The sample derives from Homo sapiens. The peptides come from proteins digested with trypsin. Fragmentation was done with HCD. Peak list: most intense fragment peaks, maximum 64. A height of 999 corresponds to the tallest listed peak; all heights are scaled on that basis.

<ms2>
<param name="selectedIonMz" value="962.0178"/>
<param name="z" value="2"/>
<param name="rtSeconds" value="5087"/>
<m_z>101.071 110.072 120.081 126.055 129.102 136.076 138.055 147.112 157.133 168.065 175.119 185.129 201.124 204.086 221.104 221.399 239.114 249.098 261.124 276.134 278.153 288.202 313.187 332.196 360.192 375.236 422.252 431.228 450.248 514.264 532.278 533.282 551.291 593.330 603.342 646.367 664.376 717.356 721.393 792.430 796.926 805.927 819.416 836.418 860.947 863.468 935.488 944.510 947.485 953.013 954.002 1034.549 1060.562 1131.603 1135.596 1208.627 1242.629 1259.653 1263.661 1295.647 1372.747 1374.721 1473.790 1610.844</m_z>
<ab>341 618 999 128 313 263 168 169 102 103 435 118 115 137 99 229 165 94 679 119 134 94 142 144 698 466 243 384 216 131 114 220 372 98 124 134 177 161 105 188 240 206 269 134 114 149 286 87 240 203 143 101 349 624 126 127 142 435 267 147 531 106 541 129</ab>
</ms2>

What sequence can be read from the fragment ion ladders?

The precursor m/z of 962.0178 at charge 2+ translates to a neutral mass of 1922.021 Da.

y ladder, read from the C-terminal end, beginning with water plus a proton (19.018):
y1 175.119: +156.101 = R
y2 288.202: +113.083 = L/I
y3 375.236: +87.034 = S
y5 603.342: +228.106 = a gap, perhaps D + L/I, or E + V, or M + P
y7 819.416: +216.074 = a gap, perhaps D + T, or E + S
y8 947.485: +128.069 = Q
y9 1060.562: +113.077 = L/I
y10 1131.603: +71.041 = A
y11 1259.653: +128.050 = Q
y12 1372.747: +113.094 = L/I
y13 1473.790: +101.043 = T
y14 1610.844: +137.054 = H
Last y ion to MH+: 312.18 = a mass that would fit R + R

Series: b; read from: N-terminus; start: a proton (1.007):
b2 185.129: +184.122 = a gap, perhaps A + L/I
b3 313.187: +128.058 = Q
b4 450.248: +137.061 = H
b5 551.291: +101.043 = T
b6 664.376: +113.085 = L/I
b7 792.430: +128.054 = Q
b8 863.468: +71.038 = A

What the steps support is <184.122>QHTLQALQ<216.074><228.106>SLR; they leave the rest open. Leu and Ile weigh the same, so both are written L.

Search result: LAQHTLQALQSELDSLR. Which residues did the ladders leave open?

The gap of 184.122 is LA, calculated 184.121.
The gap of 216.074 is SE, calculated 216.075.
The gap of 228.106 is LD, calculated 228.111.
The whole peptide comes to 1922.022 Da, against 1922.021 measured.

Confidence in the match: confident
Ions assigned: {"1131.60": "y10", "110.07": "imm(H)", "1473.79": "y13", "1372.75": "y12", "375.24": "y3", "175.12": "y1", "1259.65": "y11", "551.29": "b5", "1060.56": "y9", "101.07": "imm(Q)", "819.42": "y7", "422.25": "a4", "796.93": "y14-18^2", "947.49": "y8", "533.28": "b5-18", "450.25": "b4", "805.93": "y14^2", "953.01": "precursor-18^2", "792.43": "b7", "664.38": "b6", "239.11": "internal HT", "863.47": "b8", "313.19": "b3", "1242.63": "y11-17", "646.37": "b6-18", "1610.84": "y14", "603.34": "y5", "185.13": "b2", "201.12": "internal SL", "860.95": "y15-18^2", "157.13": "a2", "221.10": "internal HT-18", "288.20": "y2"}